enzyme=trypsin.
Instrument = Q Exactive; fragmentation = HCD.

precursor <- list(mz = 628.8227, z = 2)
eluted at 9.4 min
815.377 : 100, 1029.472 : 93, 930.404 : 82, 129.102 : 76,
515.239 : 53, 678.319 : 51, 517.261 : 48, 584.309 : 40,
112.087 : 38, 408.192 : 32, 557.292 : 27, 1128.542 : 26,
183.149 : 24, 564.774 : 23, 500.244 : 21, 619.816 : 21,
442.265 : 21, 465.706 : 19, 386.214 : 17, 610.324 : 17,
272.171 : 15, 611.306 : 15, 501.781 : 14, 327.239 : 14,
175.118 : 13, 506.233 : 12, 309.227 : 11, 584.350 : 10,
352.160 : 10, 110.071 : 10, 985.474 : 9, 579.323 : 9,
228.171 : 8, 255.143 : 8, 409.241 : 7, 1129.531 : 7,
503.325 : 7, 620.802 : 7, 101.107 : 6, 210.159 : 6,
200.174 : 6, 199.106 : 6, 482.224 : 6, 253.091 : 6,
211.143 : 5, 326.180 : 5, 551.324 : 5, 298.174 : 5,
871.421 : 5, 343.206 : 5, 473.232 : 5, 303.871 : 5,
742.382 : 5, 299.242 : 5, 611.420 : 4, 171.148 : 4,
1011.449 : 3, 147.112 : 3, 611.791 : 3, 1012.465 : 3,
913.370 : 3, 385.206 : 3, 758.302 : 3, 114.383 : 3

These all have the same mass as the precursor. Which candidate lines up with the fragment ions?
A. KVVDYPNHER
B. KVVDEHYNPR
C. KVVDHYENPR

Candidate C: KVVDHYENPR. b and y ions that find a matching peak: 12 for A, 16 for B and 19 for C.

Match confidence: 99%
Fragment ions:
101.11  a1
110.07  immonium H
112.09  immonium R-NH3
175.12  y1
200.17  a2
210.16  b2-H2O
211.14  b2-NH3
228.17  b2
253.09  int DH
255.14  y2-NH3
272.17  y2
299.24  a3
309.23  b3-H2O
327.24  b3
352.16  int VDH
386.21  y3
408.19  y6(2+)
442.27  b4
465.71  y7(2+)
506.23  y8-H2O(2+)
515.24  y8(2+)
564.77  y9(2+)
579.32  b5
619.82  parent-H2O(2+)
678.32  y5
742.38  b6
815.38  y6
871.42  b7
913.37  y7-NH3
930.40  y7
985.47  b8
1029.47  y8
1128.54  y9